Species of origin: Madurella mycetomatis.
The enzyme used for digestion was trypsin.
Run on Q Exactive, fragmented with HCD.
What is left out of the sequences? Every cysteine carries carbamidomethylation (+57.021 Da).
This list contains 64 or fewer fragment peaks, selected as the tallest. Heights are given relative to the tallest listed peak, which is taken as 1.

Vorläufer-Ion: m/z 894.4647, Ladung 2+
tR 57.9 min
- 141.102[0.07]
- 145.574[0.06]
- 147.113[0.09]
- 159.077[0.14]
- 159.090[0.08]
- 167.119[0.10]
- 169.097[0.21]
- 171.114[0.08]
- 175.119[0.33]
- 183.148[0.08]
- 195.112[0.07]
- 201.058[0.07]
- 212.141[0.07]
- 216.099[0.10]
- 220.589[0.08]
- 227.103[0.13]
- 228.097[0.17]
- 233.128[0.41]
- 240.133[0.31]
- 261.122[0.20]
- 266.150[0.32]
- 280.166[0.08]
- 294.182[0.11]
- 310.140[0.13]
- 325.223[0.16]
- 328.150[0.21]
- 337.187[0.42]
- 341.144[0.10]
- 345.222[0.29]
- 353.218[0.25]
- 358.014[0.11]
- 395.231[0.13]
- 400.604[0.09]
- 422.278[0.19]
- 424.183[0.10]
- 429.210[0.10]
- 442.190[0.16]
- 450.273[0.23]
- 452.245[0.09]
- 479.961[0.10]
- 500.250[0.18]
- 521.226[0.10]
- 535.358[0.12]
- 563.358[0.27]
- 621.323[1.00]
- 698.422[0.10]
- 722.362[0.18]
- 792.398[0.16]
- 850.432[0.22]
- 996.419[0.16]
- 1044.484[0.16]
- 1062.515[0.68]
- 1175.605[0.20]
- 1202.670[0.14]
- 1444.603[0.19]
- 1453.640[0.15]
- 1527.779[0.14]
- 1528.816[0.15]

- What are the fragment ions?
  621.323 is y(5); 1062.515 is y(10); 337.187 is internal PPAA; 233.128 is a(2); 266.150 is internal PPA; 240.133 is internal PAA; 563.358 is internal PPAAIL; 353.218 is internal PAAI; 450.273 is internal PPAAI; 850.432 is y(8); 328.150 is internal TPE; 1175.605 is y(11); 261.122 is b(2); 500.250 is b(5); 722.362 is y(6); 442.190 is internal PDGAT; 1044.484 is y(10)-H2O; 1527.779 is y(15); 310.140 is internal TPE-H2O; 395.231 is y(3); 294.182 is y(2); 429.210 is b(4); 341.144 is internal PDGA; 147.113 is y(1)

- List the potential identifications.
  1. YPPAAILPDGATPETFK	high, 99%

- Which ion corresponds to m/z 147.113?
  m/z 147.113, ion y(1), the last residue (K), charge 1+.

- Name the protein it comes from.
  Diphthamide biosynthesis protein 4 (MMYC01_205053, A0A175W2N3), residues 26 to 42.

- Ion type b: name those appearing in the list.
  b2, b4 and b5.